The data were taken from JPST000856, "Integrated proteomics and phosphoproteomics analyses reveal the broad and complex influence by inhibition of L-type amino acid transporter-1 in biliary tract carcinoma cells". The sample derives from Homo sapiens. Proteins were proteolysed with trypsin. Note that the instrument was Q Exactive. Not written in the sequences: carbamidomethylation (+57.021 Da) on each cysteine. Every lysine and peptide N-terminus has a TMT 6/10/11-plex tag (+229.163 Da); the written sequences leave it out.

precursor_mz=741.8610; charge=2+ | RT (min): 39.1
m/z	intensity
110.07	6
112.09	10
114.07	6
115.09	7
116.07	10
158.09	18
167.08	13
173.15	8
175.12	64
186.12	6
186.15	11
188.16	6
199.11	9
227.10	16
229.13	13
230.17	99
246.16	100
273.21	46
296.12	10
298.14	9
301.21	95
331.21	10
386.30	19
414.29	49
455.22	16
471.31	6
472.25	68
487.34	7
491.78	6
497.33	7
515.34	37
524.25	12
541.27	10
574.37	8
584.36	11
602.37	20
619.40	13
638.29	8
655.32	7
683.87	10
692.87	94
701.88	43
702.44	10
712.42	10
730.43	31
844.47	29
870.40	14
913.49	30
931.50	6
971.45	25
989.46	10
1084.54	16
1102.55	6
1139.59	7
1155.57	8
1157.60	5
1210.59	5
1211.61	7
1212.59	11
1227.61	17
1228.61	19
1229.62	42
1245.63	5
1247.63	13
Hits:
1) AITSQNS(+79.97)PEAR: 99%
Modifications: phosphorylation on S7 | Chemical formula: C55[13C]4H101N17[15N]O24P | Calculated mass: 1481.7078 Da | Precursor error: -0.3 ppm | Backbone bonds with an ion: 9 of 10 | Species: Homo sapiens | Precursor neutral mass: 1481.707 Da
Peak assignments:
| m/z | ion |
|---|---|
| 246.16 | y2 |
| 230.17 | intact tag |
| 301.21 | b1 |
| 692.87 | prec-98^2 |
| 472.25 | y4 |
| 175.12 | y1 |
| 414.29 | b2 |
| 273.21 | a1 |
| 515.34 | b3 |
| 730.43 | b5 |
| 913.49 | b7-98 |
| 844.47 | b6 |
| 971.45 | y9-98 |
| 602.37 | b4 |
| 386.30 | a2 |
| 158.09 | y1-17 |
| 1084.54 | y10-98 |
| 455.22 | y4-17 |
| 227.10 | internal PE |
| 870.40 | y8-98 |
| 229.13 | y2-17 |
| 584.36 | b4-18 |
| 702.44 | a5 |
| 541.27 | y5-98 |
| 712.42 | b5-18 |
| 112.09 | imm. R-17 |
| 199.11 | internal PE-28 |
| 298.14 | internal PEA |
| 574.37 | a4 |
| 655.32 | y6-98 |
| 497.33 | b3-18 |
| 1139.59 | b9-98 |
| 487.34 | a3 |